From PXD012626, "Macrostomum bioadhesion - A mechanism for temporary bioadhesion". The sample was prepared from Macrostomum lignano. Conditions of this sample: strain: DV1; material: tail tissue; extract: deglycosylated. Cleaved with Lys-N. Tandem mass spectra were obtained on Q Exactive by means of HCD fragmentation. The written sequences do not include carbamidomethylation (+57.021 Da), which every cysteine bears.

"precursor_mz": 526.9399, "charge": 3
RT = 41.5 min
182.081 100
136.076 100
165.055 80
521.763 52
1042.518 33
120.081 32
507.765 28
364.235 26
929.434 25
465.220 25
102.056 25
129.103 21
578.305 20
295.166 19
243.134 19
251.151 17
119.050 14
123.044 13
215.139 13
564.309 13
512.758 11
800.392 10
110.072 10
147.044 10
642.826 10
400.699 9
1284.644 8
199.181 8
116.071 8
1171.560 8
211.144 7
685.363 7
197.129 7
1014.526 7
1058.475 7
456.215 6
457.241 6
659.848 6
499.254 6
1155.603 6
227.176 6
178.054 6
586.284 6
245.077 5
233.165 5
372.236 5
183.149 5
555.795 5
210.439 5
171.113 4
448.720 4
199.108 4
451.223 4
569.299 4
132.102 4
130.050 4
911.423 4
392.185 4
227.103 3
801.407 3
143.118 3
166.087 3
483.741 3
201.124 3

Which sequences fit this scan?
1. KSRPTDDELLELY 99%

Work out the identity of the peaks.
102.056 imm(E) | 136.076 imm(Y) | 182.081 y1 | 199.108 b2-NH3 | 199.181 int LL-CO | 215.139 int EL-CO | 227.176 int LL | 243.134 int EL | 245.077 int DE | 295.166 y2 | 372.236 b3 | 392.185 b7-NH3++ | 400.699 b7++ | 456.215 b8-H2O++ | 465.220 b8++ | 512.758 b9-H2O++ | 521.763 b9++ | 569.299 b10-H2O++ | 578.305 b10++ | 642.826 b11++ | 685.363 b6 | 800.392 b7 | 911.423 b8-H2O | 929.434 b8 | 1014.526 a9 | 1042.518 b9 | 1155.603 b10 | 1284.644 b11

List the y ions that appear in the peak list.
y1 and y2.